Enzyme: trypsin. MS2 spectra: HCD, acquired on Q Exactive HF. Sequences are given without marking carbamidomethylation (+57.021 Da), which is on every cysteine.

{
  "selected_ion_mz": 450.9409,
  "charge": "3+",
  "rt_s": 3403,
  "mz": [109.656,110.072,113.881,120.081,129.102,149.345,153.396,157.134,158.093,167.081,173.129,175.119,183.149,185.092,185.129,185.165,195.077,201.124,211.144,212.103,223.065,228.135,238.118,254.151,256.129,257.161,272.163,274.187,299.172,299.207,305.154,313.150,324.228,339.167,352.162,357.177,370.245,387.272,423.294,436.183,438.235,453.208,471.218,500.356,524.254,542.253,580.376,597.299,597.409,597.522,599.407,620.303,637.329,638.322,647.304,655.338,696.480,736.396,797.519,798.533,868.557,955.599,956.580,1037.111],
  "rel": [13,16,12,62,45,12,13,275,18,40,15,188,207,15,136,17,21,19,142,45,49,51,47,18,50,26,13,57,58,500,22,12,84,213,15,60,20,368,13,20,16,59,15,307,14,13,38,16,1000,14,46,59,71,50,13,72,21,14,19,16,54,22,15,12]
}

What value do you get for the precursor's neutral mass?
In daltons, 1349.801, from (m/z − 1.00728) × 3.

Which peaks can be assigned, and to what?
ion	m/z
y1	175.119
y2	274.187
y3	387.272
y4	500.356
y5	597.409
y5^2	299.207
y6	696.480
y7	797.519
y8	868.557
y9	955.599
b2	185.129
b3	299.172
b7	655.338
y1-NH3	158.093
y2-NH3	257.161
y3-NH3	370.245
y5-NH3	580.376
b7-H2O	637.329
b7-NH3	638.322
b8-H2O	736.396
a2	157.134
internal-PS-H2O	167.081
internal-TV-CO	173.129
internal-PL-CO	183.149
internal-PS	185.092
internal-TV	201.124
internal-PL	211.144
internal-NP	212.103
internal-LN	228.135
internal-PSA-H2O	238.118
internal-ATV-H2O	254.151
internal-PSA	256.129
internal-ATV	272.163
internal-PLL	324.228
internal-PSAT	357.177
internal-VPLL	423.294

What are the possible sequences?
ALNPSATVPLLVR
Estimated confidence: 0.99
Alternative assignments: -

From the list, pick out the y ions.
y1, y2, y3, y4, y5, y6, y7, y8 and y9.

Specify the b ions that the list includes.
b2, b3 and b7.

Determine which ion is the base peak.
The identity of the m/z 597.409 peak is y5: the last 5 residues (PLLVR), charge 1+.